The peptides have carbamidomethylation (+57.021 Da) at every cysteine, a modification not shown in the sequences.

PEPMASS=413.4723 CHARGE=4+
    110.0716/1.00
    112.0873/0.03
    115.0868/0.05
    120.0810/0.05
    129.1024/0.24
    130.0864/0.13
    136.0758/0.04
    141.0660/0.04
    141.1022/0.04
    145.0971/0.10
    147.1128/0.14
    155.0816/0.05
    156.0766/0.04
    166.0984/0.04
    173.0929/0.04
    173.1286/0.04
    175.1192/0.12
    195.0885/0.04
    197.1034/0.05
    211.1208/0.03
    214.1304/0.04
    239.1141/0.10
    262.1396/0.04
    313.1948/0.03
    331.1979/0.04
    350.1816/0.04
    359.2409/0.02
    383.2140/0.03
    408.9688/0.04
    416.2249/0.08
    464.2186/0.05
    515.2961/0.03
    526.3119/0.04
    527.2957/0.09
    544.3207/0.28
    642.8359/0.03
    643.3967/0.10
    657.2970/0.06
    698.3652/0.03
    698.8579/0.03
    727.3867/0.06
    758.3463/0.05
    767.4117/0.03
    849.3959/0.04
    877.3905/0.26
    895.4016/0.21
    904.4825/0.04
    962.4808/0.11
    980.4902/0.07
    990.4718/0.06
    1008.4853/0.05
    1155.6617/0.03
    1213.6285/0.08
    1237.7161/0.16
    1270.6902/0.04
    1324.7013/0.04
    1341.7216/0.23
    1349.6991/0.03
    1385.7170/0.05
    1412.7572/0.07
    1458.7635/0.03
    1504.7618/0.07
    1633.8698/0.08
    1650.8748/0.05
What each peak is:
147.1128 y1 +K
331.1979 y3 +PS
544.3207 y5 +GR
1155.6617 y10
1270.6902 y11 +D
1341.7216 y12 +A
1412.7572 y13 +A
239.1141 b2 +HT
895.4016 b8
1008.4853 b9 +L
1504.7618 b14
129.1024 y1-H2O
130.0864 y1-NH3
526.3119 y5-H2O
527.2957 y5-NH3
313.1948 y6-H2O^2
1324.7013 y12-NH3
698.3652 y13-NH3^2
877.3905 b8-H2O
990.4718 b9-H2O
211.1208 a2
980.4902 a9
408.9688 prec-H2O^4
1650.8748 prec
145.0971 internal TA-CO
155.0816 internal TA-H2O
173.0929 internal TA
214.1304 internal GR
110.0716 imm H
112.0873 imm R-NH3
Best match: HTAADRENLVGRPSK (99%)
Modifications: none
Calculated monoisotopic mass: 1649.8598 Da
Mass error: +0.2 ppm
Matched intensity: 67%
Backbone bonds with an ion: 9 of 14
Protein: Geminin (LOC118269270, A0A2H1W4I7)
Specificity: one end was not made by the enzyme
Residues the ladder does not order: H1-T2, R6-N8, G11-R12, P13-S14

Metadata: Organisms in this study: Spodoptera frugiperda and Trichoplusia ni. Recorded for this sample: strain: Sf21; material: cells; extract: tryptic peptides, high pH reversed-phase prefractionated; method: MaxQuant Andromeda peak list, HCD FTMS. The proteins underwent trypsin digestion. Peaks come from MaxQuant's processed lists, in which most multiply charged fragments are given as 1+.